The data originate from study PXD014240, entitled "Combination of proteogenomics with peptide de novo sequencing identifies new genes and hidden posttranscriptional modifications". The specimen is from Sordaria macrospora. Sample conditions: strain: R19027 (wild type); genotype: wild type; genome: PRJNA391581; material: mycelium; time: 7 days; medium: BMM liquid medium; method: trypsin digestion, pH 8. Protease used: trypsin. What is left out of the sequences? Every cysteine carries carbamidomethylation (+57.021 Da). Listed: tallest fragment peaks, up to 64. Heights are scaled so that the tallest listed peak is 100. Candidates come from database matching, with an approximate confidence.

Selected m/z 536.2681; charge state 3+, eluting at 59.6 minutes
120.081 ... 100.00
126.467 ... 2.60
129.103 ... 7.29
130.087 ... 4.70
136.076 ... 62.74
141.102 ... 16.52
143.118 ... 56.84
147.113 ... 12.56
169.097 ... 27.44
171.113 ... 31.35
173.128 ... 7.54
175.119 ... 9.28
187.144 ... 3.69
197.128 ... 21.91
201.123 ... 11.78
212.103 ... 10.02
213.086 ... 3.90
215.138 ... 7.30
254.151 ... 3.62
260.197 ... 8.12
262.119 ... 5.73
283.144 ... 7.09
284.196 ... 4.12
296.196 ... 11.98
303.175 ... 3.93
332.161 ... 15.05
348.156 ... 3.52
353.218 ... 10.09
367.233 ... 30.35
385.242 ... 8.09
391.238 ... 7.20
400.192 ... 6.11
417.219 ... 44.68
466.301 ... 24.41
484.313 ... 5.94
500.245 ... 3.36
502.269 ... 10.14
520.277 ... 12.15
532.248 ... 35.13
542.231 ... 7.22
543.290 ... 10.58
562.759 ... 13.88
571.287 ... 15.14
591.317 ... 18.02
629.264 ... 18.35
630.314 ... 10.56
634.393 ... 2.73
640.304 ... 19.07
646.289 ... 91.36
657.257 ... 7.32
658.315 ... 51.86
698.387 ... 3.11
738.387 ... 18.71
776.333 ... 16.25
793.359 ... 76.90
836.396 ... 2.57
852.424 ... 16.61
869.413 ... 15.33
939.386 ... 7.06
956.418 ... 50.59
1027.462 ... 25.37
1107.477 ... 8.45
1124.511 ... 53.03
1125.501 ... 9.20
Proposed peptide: DIRDASPNFAEMLK (0.99)
PTMs: none
Theoretical neutral mass: 1605.7821 Da
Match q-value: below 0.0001
Protein: Lincomycin-condensing protein lmbA (SMACR_04456, A0A8S8ZUP2)
Position in protein: 185-198
Organism: Sordaria macrospora
Order not fixed by the main ion series: D1-D4
Fragment matches: {"120.081": "Imm-F", "129.103": "y1-H2O", "130.087": "y1-NH3", "147.113": "y1", "201.123": "a2", "260.197": "y2", "348.156": "internal FAE", "391.238": "y3", "500.245": "b4", "502.269": "y4-H2O", "520.277": "y4", "543.290": "a5", "571.287": "b5", "591.317": "y5", "640.304": "b6-H2O", "658.315": "b6", "738.387": "y6", "852.424": "y7", "869.413": "b8"}
Probable second peptide in the scan: AVITVPAYFNDNQR, charge 3, m/z 536.61; its peaks: b2 171.113, y1 175.119, b3 284.196, y2 303.175, b4 385.242, y3 417.219, b5 484.313, y4 532.248, y5 646.289, y6 793.359, y7 956.418, y8 1027.462, y9 1124.511